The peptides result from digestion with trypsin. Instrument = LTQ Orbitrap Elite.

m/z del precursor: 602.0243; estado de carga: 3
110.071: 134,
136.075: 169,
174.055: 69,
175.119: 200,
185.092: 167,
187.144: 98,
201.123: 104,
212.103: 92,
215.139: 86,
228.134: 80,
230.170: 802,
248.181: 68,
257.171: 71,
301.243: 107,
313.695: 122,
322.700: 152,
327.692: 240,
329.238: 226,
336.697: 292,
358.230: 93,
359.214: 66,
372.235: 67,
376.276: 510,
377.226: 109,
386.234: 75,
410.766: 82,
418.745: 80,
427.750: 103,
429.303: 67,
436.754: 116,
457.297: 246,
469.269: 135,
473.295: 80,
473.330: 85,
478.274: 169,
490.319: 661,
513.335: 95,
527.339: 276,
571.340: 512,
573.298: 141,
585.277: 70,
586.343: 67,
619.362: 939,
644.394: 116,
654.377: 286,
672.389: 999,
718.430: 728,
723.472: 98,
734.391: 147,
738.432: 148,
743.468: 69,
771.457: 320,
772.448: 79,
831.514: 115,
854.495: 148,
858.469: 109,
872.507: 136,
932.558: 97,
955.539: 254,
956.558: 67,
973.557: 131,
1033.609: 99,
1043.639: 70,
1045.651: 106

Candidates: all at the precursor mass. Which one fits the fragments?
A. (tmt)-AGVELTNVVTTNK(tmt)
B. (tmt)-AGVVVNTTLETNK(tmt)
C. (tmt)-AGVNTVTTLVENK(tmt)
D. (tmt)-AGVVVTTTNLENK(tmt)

Option C, (tmt)-AGVNTVTTLVENK(tmt). Number of matched b and y ions: 5 for A, 4 for B, 14 for C and 5 for D.

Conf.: confident, 99%
Annotation: {"internal TL-28": 187.144, "internal TV": 201.123, "internal TL": 215.139, "whole tag": 230.170, "b2": 358.230, "y1": 376.276, "a3": 429.303, "b3": 457.297, "y2-17": 473.295, "y2": 490.319, "b4": 571.340, "y3": 619.362, "a5": 644.394, "b5-18": 654.377, "b5": 672.389, "y4": 718.430, "b6": 771.457, "y5": 831.514, "b7-18": 854.495, "b7": 872.507, "y6": 932.558, "b8-18": 955.539, "b8": 973.557, "y7": 1033.609}